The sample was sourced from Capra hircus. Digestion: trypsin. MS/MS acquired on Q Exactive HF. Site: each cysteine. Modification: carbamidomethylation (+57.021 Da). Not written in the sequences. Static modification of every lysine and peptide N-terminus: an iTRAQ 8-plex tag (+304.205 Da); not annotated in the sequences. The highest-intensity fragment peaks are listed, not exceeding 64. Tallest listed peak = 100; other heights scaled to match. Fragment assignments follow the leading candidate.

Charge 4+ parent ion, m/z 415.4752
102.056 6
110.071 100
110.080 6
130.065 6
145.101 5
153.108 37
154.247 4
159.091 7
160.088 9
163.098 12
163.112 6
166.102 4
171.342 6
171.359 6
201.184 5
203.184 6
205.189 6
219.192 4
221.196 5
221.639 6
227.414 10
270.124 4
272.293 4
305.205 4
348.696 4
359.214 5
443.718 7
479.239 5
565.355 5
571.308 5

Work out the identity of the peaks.
102.056 (immonium E); 110.071 (immonium H); 159.091 (immonium W); 221.639 (b1++); 443.718 (b4++); 479.239 (b5++); 565.355 (y2); 571.308 (b2)

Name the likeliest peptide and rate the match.
HEWEAHNK
Reliability: good
Alternatives: n/a

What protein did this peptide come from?
Spectrin beta chain (SPTBN1, A0A8C2XT25), residues 2224 to 2231.

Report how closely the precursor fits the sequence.
The expected m/z is 415.4769, making the error -4.2 ppm.